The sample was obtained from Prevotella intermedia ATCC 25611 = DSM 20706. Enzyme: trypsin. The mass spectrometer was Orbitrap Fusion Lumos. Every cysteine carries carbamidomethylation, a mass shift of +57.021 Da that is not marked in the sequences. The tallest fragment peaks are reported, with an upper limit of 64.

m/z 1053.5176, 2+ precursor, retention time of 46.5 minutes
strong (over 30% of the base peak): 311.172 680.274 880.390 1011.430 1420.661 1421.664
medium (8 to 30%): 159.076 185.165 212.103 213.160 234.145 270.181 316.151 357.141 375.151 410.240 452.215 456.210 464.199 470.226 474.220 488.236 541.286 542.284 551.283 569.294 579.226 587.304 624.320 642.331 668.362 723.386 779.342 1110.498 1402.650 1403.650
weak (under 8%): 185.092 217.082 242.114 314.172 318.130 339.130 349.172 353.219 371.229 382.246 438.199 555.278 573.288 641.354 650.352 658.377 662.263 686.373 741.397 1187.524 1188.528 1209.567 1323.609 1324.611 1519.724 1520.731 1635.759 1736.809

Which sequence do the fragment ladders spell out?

The precursor sits at m/z 1053.5176 with charge 2+, so the neutral mass is 2105.021 Da.

The y series is read from the C-terminus and starts from water plus a proton (19.018):
y2 234.145: +215.127 = a gap that fits K + S (order open)
y3 349.172: +115.027 = D
y4 464.199: +115.027 = D
y5 579.226: +115.027 = D
y6 680.274: +101.048 = T
y7 779.342: +99.068 = V
y8 880.390: +101.048 = T
y9 1011.430: +131.040 = M
y10 1110.498: +99.068 = V
y11 1209.567: +99.069 = V
y12 1323.609: +114.042 = N
y13 1420.661: +97.052 = P
y14 1519.724: +99.063 = V
From the final y ion to the full peptide (MH+): 586.30 = a stretch that the mass alone does not identify

b ladder (N-terminus first), start = proton (1.007):
b2 213.160: +212.153 = a gap that fits L/I + V (order open)
b3 270.181: +57.021 = G
b4 371.229: +101.048 = T
b6 587.304: +216.075 = a gap that fits D + T, or E + S (order open)
b7 686.373: +99.069 = V

Reading, N- to C-terminus: [212.153 Da]GT[216.075 Da]VPNVVMTVTDDD[215.127 Da] (unresolved stretches are given as masses).

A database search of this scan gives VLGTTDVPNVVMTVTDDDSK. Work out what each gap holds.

212.153: VL, 212.152 by calculation
216.075: TD, 216.075 by calculation
215.127: SK, 215.127 by calculation
Total: 2105.020 Da calculated, 2105.021 Da from the precursor.

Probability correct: 0.99
Fragment annotation:
y13 M+1: 1421.664
y13: 1420.661
int. VPN: 311.172
y6: 680.274
y9: 1011.430
y8: 880.390
int. VPNV: 410.240
y10: 1110.498
a2: 185.165
b6: 587.304
b6-H2O: 569.294
int. GTTD: 375.151
y7: 779.342
b2: 213.160
int. PN: 212.103
y13-H2O M+1: 1403.650
y4: 464.199
y5: 579.226
y2: 234.145
b7-H2O: 668.362
b3: 270.181
int. TDV: 316.151
int. GT: 159.076
int. PNVVMT: 642.331
y13-H2O: 1402.650
y3: 349.172
b4: 371.229
y14 M+1: 1520.731
y11: 1209.567
b7: 686.373
a7: 658.377
y14: 1519.724
y12 M+1: 1324.611
int. TTD: 318.130
int. TD: 217.082
b4-H2O: 353.219
y12: 1323.609
y6-H2O: 662.263